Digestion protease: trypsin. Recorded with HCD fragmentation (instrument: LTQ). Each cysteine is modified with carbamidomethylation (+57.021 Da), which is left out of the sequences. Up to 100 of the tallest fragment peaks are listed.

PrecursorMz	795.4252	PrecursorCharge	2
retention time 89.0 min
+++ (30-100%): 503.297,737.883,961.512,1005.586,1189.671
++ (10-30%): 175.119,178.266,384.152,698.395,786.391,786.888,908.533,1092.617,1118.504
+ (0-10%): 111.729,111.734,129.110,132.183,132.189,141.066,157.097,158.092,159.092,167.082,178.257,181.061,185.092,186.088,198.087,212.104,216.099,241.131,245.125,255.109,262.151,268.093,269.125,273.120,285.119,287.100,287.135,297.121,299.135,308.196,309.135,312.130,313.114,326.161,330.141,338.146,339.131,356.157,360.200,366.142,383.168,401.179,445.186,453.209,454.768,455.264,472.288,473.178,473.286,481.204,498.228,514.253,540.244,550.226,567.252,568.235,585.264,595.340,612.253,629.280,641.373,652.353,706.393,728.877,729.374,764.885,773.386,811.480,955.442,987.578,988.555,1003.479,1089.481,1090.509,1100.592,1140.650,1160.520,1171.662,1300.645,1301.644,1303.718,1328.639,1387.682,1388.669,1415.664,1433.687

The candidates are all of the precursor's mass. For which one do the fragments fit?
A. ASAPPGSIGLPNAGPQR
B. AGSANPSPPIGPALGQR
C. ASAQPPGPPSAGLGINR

B, namely AGSANPSPPIGPALGQR. Match counts for b and y ions: 1 for A, 19 for B and 1 for C.

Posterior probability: 99%
Explained peaks:
| m/z | ion |
|---|---|
| 157.097 | internal PS-CO |
| 158.092 | y1-NH3 |
| 167.082 | internal PS-H2O |
| 175.119 | y1 |
| 185.092 | internal PS |
| 186.088 | internal AN |
| 198.087 | b3-H2O |
| 212.104 | internal NP |
| 216.099 | b3 |
| 255.109 | internal SAN-H2O |
| 269.125 | b4-H2O |
| 273.120 | internal SAN |
| 287.135 | b4 |
| 299.135 | internal NPS |
| 308.196 | internal PPI |
| 330.141 | internal GSAN |
| 360.200 | y3 |
| 383.168 | b5-H2O |
| 384.152 | b5-NH3 |
| 401.179 | b5 |
| 454.768 | y9(2+) |
| 473.286 | y4 |
| 481.204 | b6-NH3 |
| 498.228 | b6 |
| 503.297 | y10(2+) |
| 567.252 | b7-H2O |
| 568.235 | b7-NH3 |
| 585.264 | b7 |
| 595.340 | y12(2+) |
| 641.373 | y6 |
| 698.395 | y7 |
| 811.480 | y8 |
| 908.533 | y9 |
| 988.555 | y10-NH3 |
| 1005.586 | y10 |
| 1092.617 | y11 |
| 1171.662 | y12-H2O |
| 1189.671 | y12 |
| 1303.718 | y13 |
Further peaks fit a co-eluting peptide: DGNWRPGTAYPLSR (2+), giving y2 262.151, b3 287.100, y4 472.288, b4 473.178, b5 629.280, y6 706.393, b9 955.442, y9 961.512, b10 1118.504, b12 1328.639, b13 1415.664